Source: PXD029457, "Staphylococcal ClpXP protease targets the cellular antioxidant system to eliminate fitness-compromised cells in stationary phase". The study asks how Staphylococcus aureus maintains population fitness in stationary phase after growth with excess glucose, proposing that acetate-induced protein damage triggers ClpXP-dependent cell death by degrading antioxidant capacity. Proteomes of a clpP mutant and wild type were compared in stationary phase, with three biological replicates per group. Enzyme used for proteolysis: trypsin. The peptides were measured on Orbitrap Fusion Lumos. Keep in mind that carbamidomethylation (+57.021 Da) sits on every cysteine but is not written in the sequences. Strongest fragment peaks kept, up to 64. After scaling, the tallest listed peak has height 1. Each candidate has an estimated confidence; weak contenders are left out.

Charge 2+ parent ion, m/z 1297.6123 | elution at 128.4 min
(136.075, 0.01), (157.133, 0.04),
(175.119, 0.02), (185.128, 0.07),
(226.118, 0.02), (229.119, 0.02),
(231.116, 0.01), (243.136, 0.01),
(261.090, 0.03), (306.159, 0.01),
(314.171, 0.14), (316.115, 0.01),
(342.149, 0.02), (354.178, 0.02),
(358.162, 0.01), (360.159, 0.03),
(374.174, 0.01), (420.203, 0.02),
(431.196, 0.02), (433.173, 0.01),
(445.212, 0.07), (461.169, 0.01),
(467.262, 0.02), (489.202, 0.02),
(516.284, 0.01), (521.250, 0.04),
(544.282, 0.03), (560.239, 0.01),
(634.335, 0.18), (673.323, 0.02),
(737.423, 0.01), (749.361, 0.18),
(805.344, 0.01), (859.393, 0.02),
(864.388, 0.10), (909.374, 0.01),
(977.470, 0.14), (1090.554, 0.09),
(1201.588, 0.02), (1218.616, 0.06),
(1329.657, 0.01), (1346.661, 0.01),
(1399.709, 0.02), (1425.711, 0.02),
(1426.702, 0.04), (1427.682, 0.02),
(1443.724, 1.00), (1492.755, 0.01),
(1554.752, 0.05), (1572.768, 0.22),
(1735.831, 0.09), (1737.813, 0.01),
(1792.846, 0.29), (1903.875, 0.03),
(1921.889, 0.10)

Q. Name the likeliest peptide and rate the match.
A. AIEMVEEGYEPQQIIDDLTNMR - 0.99

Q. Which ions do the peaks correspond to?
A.
imm(Y) 136.075
a2 157.133
y1 175.119
b2 185.128
internal-PQ 226.118
internal-VE 229.119
internal-MV 231.116
internal-IE 243.136
internal-EM 261.090
y2 306.159
b3 314.171
internal-EEG 316.115
internal-EMV-H2O 342.149
internal-PQQ 354.178
internal-VEE 358.162
internal-EMV 360.159
internal-IEM 374.174
y3 420.203
b4 445.212
internal-PQQI 467.262
internal-EMVE 489.202
a5 516.284
y4 521.250
b5 544.282
y5 634.335
b6 673.323
y6 749.361
b8 859.393
y7 864.388
y8 977.470
y9 1090.554
y10-NH3 1201.588
y10 1218.616
y11-NH3 1329.657
y11 1346.661
y12-H2O 1425.711
y12-NH3 1426.702
y12 1443.724
y13-H2O 1554.752
y13 1572.768
y14 1735.831
y15 1792.846
y16-H2O 1903.875
y16 1921.889

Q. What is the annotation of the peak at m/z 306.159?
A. m/z 306.159 corresponds to y2, i.e. the last 2 residues (MR), charge 1+.

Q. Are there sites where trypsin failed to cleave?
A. No, none.

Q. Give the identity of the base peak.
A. m/z 1443.724 = y12; the last 12 residues (PQQIIDDLTNMR), charge 1+.

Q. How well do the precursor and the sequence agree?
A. The error is +2.3 ppm relative to the theoretical m/z of 1297.6093.